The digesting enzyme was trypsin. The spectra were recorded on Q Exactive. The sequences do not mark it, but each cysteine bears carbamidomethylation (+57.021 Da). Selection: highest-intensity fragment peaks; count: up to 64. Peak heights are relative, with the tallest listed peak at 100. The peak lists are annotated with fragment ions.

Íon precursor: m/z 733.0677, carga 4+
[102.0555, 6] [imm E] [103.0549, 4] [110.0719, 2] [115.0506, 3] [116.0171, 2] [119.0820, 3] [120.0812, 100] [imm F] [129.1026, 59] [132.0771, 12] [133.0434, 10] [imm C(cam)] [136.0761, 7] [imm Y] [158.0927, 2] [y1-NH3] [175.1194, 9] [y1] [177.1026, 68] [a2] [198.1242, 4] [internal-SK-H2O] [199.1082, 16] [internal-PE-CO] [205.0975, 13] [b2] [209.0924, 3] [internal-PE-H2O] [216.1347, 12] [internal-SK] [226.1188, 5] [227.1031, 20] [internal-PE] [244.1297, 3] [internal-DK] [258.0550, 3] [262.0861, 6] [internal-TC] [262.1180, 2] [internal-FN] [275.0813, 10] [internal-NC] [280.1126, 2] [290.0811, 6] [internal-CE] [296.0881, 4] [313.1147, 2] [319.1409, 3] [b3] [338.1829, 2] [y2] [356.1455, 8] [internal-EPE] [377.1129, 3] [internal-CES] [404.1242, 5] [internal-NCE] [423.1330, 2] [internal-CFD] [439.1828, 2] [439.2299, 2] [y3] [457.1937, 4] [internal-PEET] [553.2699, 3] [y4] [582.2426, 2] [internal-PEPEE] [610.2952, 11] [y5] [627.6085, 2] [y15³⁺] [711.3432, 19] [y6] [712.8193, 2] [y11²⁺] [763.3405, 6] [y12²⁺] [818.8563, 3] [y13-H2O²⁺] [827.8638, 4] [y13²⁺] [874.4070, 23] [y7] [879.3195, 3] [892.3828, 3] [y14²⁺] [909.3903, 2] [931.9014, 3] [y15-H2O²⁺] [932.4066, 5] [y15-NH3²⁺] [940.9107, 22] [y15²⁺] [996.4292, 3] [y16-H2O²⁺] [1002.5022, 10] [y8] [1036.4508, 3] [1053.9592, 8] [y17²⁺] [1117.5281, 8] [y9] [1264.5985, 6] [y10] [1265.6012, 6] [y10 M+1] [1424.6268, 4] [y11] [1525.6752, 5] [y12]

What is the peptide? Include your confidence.
GFNCESKPEPEETCFDKYTGNTYR, probability 0.99

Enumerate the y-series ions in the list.
y1, y2, y3, y4, y5, y6, y7, y8, y9, y10, y11, y12, y13, y14, y15 and y17.

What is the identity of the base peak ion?
The ion imm F accounts for m/z 120.0812: the immonium ion of phenylalanine.